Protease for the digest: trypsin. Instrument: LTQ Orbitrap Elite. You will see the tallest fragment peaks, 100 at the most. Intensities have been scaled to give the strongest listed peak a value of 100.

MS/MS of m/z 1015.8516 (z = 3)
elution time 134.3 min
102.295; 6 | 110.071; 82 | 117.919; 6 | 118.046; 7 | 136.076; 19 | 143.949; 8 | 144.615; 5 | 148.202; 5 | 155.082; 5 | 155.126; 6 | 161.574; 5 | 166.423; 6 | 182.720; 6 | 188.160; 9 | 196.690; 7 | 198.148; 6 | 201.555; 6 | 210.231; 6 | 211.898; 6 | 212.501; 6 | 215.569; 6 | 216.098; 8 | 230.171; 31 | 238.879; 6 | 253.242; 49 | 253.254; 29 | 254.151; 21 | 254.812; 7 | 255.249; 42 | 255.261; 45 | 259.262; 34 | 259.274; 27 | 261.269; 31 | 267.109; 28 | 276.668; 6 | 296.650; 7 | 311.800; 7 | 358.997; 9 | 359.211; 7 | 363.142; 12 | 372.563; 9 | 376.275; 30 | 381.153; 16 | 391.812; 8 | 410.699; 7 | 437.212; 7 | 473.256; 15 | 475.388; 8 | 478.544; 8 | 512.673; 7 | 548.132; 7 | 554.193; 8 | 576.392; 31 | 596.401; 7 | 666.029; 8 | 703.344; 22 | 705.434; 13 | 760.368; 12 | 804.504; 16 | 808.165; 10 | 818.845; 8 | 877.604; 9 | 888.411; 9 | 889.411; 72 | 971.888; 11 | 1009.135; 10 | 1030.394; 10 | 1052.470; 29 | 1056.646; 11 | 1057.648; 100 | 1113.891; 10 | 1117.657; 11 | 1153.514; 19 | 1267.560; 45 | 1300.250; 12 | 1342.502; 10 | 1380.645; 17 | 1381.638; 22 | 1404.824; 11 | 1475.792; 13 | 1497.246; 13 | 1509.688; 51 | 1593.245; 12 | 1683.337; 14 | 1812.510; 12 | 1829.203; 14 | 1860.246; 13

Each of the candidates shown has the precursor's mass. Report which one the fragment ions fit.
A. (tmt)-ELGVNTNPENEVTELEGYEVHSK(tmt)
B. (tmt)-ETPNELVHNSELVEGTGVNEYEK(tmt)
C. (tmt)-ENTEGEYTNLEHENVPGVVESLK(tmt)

Candidate C: (tmt)-ENTEGEYTNLEHENVPGVVESLK(tmt).

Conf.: near certain, 99%
Fragment matches: 110.071 is Imm-H, 136.076 is Imm-Y, 155.082 is internal PG, 216.098 is internal NT, 230.171 is whole tag, 254.151 is internal VPG, 267.109 is internal EH, 359.211 is b1, 363.142 is internal HEN-18, 376.275 is y1, 381.153 is internal HEN, 473.256 is b2, 576.392 is y3, 703.344 is b4, 705.434 is y4, 760.368 is b5, 804.504 is y5, 888.411 is b13^2, 889.411 is b6, 1052.470 is b7, 1057.648 is y8, 1153.514 is b8, 1267.560 is b9, 1380.645 is b10, 1381.638 is b10 isotope, 1509.688 is b11